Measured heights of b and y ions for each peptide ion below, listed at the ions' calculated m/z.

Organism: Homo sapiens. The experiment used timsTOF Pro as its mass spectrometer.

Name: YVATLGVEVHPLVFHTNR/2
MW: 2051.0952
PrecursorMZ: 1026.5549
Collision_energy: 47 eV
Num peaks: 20
263.139 472 b2
334.176 477 b3
390.210 546 y3
435.224 394 b4
548.308 640 b5
674.337 148 y5
704.398 261 b7
773.405 280 y6
833.440 369 b8
886.489 541 y7
932.509 354 b9
983.542 999 y8
1069.568 438 b10
1120.601 664 y9
1219.669 285 y10
1279.704 315 b12
1348.712 344 y11
1378.773 521 b13
1447.781 93 y12
1504.802 330 y13

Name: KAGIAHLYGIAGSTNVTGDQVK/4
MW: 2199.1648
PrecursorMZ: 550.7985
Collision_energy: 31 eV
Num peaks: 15
370.245 297 b4
456.259 817 b9++
546.288 320 y5
548.319 485 b11++
576.830 691 b12++
578.341 63 b6
647.336 999 y6
691.425 548 b7
746.404 325 y7
854.488 451 b8
860.447 617 y8
911.510 303 b9
961.495 445 y9
1024.594 462 b10
1095.631 331 b11

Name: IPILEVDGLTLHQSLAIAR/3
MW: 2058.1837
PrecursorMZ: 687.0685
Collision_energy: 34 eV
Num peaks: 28
211.144 645 b2
246.156 565 y2
324.228 292 b3
430.277 744 y4
437.312 757 b4
448.259 652 y8++
543.361 391 y5
555.325 999 y10++
566.355 472 b5
630.393 596 y6
640.378 552 y12++
651.377 279 b12++
665.423 645 b6
697.891 677 y13++
747.425 515 y14++
758.452 341 y7
758.922 527 b14++
811.947 664 y15++
837.472 329 b8
868.489 875 y16++
895.511 869 y8
925.031 912 y17++
950.556 440 b9
973.557 583 y18++
1008.595 677 y9
1109.643 428 y10
1222.727 403 y11
1394.775 180 y13

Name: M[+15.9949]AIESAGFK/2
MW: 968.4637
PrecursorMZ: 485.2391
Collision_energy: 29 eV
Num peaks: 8
294.181 304 y2
332.164 196 b3
351.203 159 y3
461.206 231 b4
509.272 156 y5
638.314 659 y6
751.398 999 y7
822.436 365 y8

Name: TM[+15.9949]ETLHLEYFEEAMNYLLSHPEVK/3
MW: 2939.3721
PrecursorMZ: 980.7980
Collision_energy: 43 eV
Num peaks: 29
375.224 645 y3
472.277 215 y4
567.760 278 b9++
592.265 300 b5
609.336 331 y5
641.295 435 b10++
665.845 376 y11++
696.367 417 y6
705.816 645 b11++
729.324 233 b6
770.337 309 b12++
805.856 690 b13++
809.452 260 y7
830.406 703 y14++
842.408 390 b7
871.376 399 b14++
922.536 246 y8
971.450 533 b8
1009.929 999 b16++
1085.599 322 y9
1106.535 408 y18++
1134.514 399 b9
1199.642 215 y10
1235.059 439 b20++
1281.582 166 b10
1330.682 103 y11
1346.652 367 y22++
1410.625 363 b11
1530.762 340 y13

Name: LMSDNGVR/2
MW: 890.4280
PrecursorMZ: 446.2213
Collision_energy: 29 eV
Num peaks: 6
245.132 232 b2
274.187 435 y2
445.252 317 y4
560.279 217 y5
647.311 999 y6
778.351 629 y7

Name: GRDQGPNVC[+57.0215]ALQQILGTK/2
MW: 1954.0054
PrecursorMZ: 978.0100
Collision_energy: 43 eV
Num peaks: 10
418.266 999 y4
531.350 646 y5
611.290 426 b6
787.467 543 y7
824.401 448 b8
984.432 757 b9
1131.619 617 y10
1168.553 162 b11
1424.670 808 b13
1537.754 397 b14

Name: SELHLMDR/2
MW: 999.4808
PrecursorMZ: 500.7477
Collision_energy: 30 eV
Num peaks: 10
217.082 125 b2
290.146 63 y2
330.166 132 b3
421.186 158 y3
467.225 106 b4
534.270 999 y4
580.309 80 b5
671.329 779 y5
784.413 227 y6
826.376 60 b7

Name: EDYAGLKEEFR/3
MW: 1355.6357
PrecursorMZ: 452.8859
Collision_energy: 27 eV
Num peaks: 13
245.077 550 b2
322.187 503 y2
354.687 724 y5++
439.740 60 y7++
451.230 416 y3
475.259 932 y8++
580.273 872 y4
649.283 630 b6
708.367 999 y5
777.378 557 b7
821.452 309 y6
878.473 644 y7
949.510 194 y8

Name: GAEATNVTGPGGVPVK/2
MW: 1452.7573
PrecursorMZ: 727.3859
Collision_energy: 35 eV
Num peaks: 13
343.234 262 y3
430.193 333 b5
643.305 299 b7
653.398 247 y7
710.420 251 y8
744.352 292 b8
801.374 367 b9
811.467 999 y9
910.536 314 y10
1024.579 303 y11
1111.538 165 b13
1125.626 352 y12
1196.663 299 y13

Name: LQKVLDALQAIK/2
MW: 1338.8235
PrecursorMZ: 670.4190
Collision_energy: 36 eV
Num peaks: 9
469.313 761 b4
572.377 595 y5
582.397 476 b5
643.414 777 y6
758.441 357 y7
768.461 634 b7
871.525 999 y8
970.593 516 y9
1098.688 626 y10

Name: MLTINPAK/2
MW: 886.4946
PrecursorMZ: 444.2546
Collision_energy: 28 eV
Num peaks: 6
315.203 586 y3
429.246 999 y4
542.330 632 y5
573.307 551 b5
643.377 844 y6
756.461 103 y7

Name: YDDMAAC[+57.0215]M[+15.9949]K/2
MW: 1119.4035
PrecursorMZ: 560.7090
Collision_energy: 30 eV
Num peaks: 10
394.124 999 b3
454.179 223 y3
525.165 183 b4
525.216 337 y4
596.202 167 b5
596.253 403 y5
667.239 288 b6
727.294 537 y6
842.320 337 y7
957.347 331 y8

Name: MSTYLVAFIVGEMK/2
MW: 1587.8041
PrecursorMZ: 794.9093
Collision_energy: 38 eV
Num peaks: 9
563.286 965 y5
596.275 340 b5
676.370 818 y6
695.343 999 b6
766.380 545 b7
823.438 897 y7
894.475 636 y8
993.544 670 y9
1106.628 738 y10